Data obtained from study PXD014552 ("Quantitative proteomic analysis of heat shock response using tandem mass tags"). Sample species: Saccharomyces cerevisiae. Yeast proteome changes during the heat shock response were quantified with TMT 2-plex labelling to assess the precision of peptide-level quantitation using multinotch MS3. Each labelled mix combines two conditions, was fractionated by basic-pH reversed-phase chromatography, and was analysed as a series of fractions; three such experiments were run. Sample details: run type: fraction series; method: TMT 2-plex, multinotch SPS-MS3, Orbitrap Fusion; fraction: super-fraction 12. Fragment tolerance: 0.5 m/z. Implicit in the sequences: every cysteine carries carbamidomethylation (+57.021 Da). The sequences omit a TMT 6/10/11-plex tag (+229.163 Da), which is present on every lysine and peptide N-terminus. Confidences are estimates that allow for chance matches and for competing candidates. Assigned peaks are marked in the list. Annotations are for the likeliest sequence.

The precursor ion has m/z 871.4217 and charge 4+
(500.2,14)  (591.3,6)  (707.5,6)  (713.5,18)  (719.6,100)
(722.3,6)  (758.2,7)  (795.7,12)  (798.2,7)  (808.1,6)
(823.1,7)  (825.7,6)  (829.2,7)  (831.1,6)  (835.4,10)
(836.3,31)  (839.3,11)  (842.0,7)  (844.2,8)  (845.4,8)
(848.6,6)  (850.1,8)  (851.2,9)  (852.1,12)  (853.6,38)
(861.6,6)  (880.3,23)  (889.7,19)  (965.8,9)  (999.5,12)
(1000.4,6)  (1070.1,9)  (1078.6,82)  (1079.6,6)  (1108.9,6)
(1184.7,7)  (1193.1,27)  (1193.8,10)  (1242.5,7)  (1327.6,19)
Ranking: none found